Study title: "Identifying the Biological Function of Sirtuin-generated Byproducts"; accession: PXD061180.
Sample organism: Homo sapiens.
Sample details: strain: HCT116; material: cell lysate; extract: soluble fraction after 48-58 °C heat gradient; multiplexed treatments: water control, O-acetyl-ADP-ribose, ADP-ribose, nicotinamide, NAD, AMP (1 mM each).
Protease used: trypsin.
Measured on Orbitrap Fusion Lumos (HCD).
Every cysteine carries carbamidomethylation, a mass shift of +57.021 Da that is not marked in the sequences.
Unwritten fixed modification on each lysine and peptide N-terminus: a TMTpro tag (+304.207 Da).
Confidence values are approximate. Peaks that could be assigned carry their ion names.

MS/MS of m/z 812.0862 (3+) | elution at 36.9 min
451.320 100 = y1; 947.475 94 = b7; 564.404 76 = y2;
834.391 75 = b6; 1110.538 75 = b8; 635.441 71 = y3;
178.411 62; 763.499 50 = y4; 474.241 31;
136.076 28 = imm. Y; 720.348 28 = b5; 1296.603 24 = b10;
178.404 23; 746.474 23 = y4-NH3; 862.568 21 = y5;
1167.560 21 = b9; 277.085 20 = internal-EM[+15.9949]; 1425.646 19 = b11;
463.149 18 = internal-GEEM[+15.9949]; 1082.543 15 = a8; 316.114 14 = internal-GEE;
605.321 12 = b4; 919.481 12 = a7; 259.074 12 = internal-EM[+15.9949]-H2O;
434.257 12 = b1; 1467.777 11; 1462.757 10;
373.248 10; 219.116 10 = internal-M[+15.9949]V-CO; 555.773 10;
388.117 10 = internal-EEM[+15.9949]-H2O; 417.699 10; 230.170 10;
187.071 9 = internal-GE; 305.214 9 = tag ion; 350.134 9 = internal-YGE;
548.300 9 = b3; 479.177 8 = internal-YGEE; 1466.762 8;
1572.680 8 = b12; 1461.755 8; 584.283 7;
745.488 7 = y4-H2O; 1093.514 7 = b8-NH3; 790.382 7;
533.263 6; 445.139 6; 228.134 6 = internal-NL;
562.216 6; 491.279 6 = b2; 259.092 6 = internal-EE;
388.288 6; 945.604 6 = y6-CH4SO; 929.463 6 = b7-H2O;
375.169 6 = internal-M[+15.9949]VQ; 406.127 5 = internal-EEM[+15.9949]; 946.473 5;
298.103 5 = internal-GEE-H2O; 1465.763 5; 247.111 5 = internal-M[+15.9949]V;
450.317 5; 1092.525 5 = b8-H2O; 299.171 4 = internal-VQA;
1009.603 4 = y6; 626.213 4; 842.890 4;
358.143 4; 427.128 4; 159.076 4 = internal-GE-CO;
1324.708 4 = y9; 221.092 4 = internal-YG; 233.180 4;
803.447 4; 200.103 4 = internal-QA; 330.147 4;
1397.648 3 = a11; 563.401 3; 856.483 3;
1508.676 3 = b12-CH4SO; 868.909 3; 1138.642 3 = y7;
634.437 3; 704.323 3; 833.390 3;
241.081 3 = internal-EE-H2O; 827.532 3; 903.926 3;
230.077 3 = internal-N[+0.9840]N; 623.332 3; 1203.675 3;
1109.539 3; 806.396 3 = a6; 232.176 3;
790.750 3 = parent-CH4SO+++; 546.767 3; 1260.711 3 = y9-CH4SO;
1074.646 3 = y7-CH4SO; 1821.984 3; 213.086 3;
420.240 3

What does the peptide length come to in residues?
It has 17 residues.

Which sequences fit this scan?
  EGGGN[+0.9840]NLYGEEM[+15.9949]VQALK	near certain

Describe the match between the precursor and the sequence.
Calculation gives m/z 812.0854, hence an error of +1.0 ppm.